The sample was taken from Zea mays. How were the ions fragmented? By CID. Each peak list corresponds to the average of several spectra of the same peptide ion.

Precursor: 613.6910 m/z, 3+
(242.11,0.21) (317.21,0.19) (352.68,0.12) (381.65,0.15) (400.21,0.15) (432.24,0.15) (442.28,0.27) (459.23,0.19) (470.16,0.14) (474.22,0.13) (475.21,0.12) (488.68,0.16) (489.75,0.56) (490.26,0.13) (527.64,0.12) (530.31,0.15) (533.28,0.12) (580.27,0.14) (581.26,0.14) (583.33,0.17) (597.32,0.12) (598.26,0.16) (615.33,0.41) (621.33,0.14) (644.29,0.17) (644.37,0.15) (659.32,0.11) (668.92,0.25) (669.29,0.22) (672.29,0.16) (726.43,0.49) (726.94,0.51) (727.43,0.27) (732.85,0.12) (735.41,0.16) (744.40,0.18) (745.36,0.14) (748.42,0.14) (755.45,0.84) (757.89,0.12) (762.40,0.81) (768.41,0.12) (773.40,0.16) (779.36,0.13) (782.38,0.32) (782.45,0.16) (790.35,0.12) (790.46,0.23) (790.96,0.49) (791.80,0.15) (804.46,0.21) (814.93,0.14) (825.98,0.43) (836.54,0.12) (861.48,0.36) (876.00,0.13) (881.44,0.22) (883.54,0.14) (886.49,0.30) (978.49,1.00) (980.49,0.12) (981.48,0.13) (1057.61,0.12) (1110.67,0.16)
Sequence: TSAQDIINLKPLIDKK[+42.0106] 0.50 or TSAQDIINLKPLIDK[+42.0106]K 0.45
Too few site-determining ions to place the modification firmly.
Matched peaks (first sequence):
- b3-H2O+, 242.11
- y2+, 317.21
- y3+, 432.24
- y7++, 442.28
- b6-H2O+, 598.26
- y11++, 668.92
- y12++, 726.43
- y12++ 13C, 726.94
- y6+, 755.45
- y13++, 790.46
- y7+, 883.54
- y9+, 1110.67